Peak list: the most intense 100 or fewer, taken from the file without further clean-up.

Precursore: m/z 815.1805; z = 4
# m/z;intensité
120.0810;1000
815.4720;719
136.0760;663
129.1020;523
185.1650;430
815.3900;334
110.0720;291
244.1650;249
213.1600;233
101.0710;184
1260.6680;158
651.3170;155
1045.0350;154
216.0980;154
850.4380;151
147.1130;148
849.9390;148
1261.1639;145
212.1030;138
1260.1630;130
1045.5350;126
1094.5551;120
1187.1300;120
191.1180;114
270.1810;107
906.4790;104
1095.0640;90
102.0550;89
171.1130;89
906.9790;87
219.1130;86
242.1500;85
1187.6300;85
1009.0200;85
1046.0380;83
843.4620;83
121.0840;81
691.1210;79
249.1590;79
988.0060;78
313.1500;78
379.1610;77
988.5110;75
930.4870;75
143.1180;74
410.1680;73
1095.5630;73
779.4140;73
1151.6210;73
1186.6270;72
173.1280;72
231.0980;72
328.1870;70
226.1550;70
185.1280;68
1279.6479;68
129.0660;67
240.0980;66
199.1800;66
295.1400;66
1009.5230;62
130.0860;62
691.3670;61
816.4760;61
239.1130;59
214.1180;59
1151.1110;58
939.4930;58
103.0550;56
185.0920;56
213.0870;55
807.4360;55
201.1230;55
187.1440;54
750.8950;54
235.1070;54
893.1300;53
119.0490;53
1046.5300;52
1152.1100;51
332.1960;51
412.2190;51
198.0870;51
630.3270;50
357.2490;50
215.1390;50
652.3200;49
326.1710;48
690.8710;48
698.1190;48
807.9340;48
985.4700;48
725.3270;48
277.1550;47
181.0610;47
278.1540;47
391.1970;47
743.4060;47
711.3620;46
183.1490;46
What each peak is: 147.1130 is y_1 +K, 278.1540 is y_2 +M, 651.3170 is y_5 +PFE, 779.4140 is y_6 +K, 1279.6479 is y_10, 849.9390 is y_13++ +SFK[+57.0215], 906.4790 is y_14++ +I, 988.0060 is y_15++ +Y, 1045.0350 is y_16++ +N, 1151.1110 is y_18++ +LV, 1186.6270 is y_19++ +A, 1260.1630 is y_20++ +F, 213.1600 is b_2 +VL, 328.1870 is b_3 +D, 129.1020 is y_1-H2O, 130.0860 is y_1-NH3, 939.4930 is b_9-H2O, 185.1650 is a_2, 173.1280 is int TV-CO, 185.0920 is int DP-CO, 185.1280 is int AL, 191.1180 is int FA-CO, 198.0870 is int NT-H2O, 201.1230 is int TV, 212.1030 is int PN, 213.0870 is int DP, 214.1180 is int VN, 216.0980 is int NT, 219.1130 is int FA, 226.1550 is int KP, 235.1070 is int SF, 249.1590 is int YI-CO, 277.1550 is int YI, 295.1400 is int PNT-H2O, 313.1500 is int PNT, 326.1710 is int LDP, 332.1960 is int FAL, 391.1970 is int NYI, 412.2190 is int PNTV, 630.3270 is int PNTVFA, 102.0550 is E immonium, 120.0810 is F immonium, 136.0760 is Y immonium, 121.0840 is F immonium isotope, 652.3200 is y_5 isotope, 850.4380 is y_13++ isotope, 906.9790 is y_14++ isotope, 988.5110 is y_15++ isotope, 1045.5350 is y_16++ isotope, 1046.0380 is y_16++ 2nd isotope, 1151.6210 is y_18++ isotope, 1187.1300 is y_19++ isotope, 1187.6300 is y_19++ 2nd isotope, 1260.6680 is y_20++ isotope, 1261.1639 is y_20++ 2nd isotope
Proposed peptide: VLDPNTVFALVNYISFK[+57.0215]GKWEKPFEMK
Estimated probability: 0.55
Alternative assignments: VLDPNTVFALVNYISFKGK[+57.0215]WEKPFEMK (0.15); none of these (0.30)
Positional isomers that this scan does not fully resolve.
Neutral mass: 3256.693 Da

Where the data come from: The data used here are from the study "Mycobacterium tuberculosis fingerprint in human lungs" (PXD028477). Species in the dataset: Homo sapiens and Mycobacterium tuberculosis H37Rv. EBC lyophilised; 35 µg protein in 5% SDS, TCEP/chloroacetamide, S-Trap trypsin digestion; nanoLC C18 50 cm, 60 min gradient, Q Exactive HF-X DDA top12 HCD; Mascot search against human and M. tuberculosis H37Rv. Conditions of this sample: material: exhaled breath condensate; extract: total protein, trypsin digest. The proteins had been digested by trypsin. Data acquired on Q Exactive HF-X.